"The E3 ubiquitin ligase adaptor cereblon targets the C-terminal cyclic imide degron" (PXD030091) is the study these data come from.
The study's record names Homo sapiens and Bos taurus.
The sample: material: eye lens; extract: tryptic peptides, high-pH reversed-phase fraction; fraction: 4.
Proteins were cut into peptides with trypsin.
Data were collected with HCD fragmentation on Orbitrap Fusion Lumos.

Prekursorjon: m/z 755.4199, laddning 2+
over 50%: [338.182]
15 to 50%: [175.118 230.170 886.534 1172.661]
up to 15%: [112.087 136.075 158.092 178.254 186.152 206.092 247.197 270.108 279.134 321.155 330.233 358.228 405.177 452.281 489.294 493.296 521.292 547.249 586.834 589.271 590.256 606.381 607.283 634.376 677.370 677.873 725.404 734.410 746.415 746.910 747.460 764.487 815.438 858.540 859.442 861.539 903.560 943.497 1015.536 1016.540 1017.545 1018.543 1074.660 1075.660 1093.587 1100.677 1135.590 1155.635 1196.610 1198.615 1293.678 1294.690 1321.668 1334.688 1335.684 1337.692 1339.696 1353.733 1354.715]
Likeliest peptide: [TMT6plex]-QYLLRPGDYR, probability 99%
Modifications: a TMT 6/10/11-plex tag on the N-terminus
Molecular formula: C66[13C]4H109N18[15N]O18
Calculated monoisotopic mass: 1508.8303 Da
Intensity explained: 70%
Backbone bonds with an ion: 7 of 9
Measured neutral mass: 1508.825 Da
Matched peaks: y1 +R at 175.118; y2 +Y at 338.182; y5 +PGD at 607.283; b1 +[TMT6plex]-Q at 358.228; b2 +Y at 521.292; b3 +L at 634.376; b4 +L at 747.460; b5 +R at 903.560; b5 2+ at 452.281; b8 +PGD at 1172.661; b8 2+ at 586.834; y1-NH3 at 158.092; y2-NH3 at 321.155; y5-H2O at 589.271; y5-NH3 at 590.256; y7-NH3 at 859.442; y9-NH3 at 1135.590; b5-NH3 at 886.534; b8-NH3 at 1155.635; a1 at 330.233; a2 at 493.296; a3 at 606.381; p-H2O 2+ at 746.415; p-NH3 2+ at 746.910; int. PGD at 270.108; imm R-NH3 at 112.087; imm Y at 136.075; intact tag at 230.170